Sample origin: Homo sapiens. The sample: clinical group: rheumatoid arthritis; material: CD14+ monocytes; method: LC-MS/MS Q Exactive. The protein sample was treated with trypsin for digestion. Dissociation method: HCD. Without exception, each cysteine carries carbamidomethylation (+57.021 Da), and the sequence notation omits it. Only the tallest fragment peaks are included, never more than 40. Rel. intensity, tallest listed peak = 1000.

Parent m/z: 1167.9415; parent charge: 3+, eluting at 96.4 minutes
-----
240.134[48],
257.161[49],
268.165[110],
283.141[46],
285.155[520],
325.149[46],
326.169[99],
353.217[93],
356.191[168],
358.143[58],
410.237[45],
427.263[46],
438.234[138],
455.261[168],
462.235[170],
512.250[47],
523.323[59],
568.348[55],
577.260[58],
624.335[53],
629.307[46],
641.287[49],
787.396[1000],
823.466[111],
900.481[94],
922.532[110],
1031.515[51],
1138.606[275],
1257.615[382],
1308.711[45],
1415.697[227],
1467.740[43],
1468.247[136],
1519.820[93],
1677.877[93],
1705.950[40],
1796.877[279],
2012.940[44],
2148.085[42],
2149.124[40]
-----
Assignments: 462.235 [y(3) +WEK], 577.260 [y(4) +D], 787.396 [y(6) +PL], 900.481 [y(7) +I], 1031.515 [y(8) +M], 1257.615 [y(10) +PE], 629.307 [y(10) 2+], 1415.697 [y(12) +GT], 1796.877 [y(16)], 2012.940 [y(18) +TD], 1467.740 [y(27) 2+], 285.155 [b(3) +NAV], 455.261 [b(5) +LG], 568.348 [b(6) +L], 1705.950 [b(17)], 438.234 [b(5)-NH3], 257.161 [a(3)], 427.263 [a(5)], 268.165 [internal GLP], 283.141 [internal PQG], 326.169 [internal PLD], 358.143 [internal PEM], 512.250 [internal PLDW], 624.335 [internal PVALQD], 641.287 [internal PLDWE], 1468.247 [y(27) 2+ isotope]
Likeliest peptide: NAVLGLPVALQDKAVTDPQGVGTPEMIPLDWEK
Certainty: 90%
Runners-up: -
Modifications: none
Precursor mass error: -5.7 ppm
Matched intensity: 76%
Backbone bonds with an ion: 12 of 32
Organism: Homo sapiens
Measured neutral mass: 3500.803 Da